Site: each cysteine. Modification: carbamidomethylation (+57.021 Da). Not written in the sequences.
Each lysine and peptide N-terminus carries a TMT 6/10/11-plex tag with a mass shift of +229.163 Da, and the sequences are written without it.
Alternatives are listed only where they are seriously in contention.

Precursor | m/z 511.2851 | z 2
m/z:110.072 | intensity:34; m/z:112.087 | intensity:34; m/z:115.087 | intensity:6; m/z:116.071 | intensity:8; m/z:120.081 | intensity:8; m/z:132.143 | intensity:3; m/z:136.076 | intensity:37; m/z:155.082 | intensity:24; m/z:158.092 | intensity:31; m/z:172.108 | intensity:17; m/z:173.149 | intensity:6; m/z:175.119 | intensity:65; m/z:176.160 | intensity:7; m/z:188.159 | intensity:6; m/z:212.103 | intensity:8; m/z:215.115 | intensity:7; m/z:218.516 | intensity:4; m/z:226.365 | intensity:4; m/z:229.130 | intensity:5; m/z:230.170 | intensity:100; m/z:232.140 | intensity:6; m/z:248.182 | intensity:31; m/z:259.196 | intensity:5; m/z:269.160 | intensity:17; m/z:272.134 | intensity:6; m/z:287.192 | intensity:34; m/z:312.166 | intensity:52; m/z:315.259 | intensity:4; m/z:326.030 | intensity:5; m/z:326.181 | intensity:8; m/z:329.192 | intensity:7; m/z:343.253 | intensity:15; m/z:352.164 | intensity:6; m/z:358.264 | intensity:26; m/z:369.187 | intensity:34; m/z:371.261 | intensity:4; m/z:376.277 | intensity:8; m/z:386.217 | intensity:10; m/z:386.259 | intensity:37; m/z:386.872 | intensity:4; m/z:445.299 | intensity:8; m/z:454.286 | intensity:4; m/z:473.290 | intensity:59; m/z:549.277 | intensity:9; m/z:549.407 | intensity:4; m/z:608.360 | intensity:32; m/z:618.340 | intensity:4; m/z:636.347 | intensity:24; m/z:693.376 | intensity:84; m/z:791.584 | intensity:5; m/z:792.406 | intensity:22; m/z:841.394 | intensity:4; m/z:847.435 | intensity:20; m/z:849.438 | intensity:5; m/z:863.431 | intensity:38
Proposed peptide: GVSYGPGR
Probability correct: 99%
Modifications: only the fixed ones
Elemental formula: C42[13C]4H73N12[15N]O13
Calculated monoisotopic mass: 1020.5555 Da
Intensity explained: 72%
Protein: Tyrosine-protein kinase JAK3 (JAK3, P52333)
Residues: 888-895
Protein's organism: Homo sapiens
Measured neutral mass: 1020.556 Da
Identified fragments: immonium R-NH3 (112.09) | immonium Y (136.08) | internal GP (155.08) | y1-NH3 (158.09) | y1 (175.12) | internal GPG (212.10) | y2-NH3 (215.12) | whole tag (230.17) | y2 (232.14) | a1 (259.20) | b1 (287.19) | y3-NH3 (312.17) | y3 (329.19) | a2 (358.26) | y4-NH3 (369.19) | y4 (386.22) | b2 (386.26) | a3 (445.30) | b3 (473.29) | y5 (549.28) | a4 (608.36) | b4-H2O (618.34) | b4 (636.35) | b5 (693.38) | b7 (847.44)

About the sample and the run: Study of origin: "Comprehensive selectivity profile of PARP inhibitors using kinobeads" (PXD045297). The sample was prepared from Homo sapiens. Sample details: material: lysate mix of HEK293, K-562, HepG2 cells and placenta; method: kinobeads pull-down, TMT labelled. The digest was prepared with trypsin.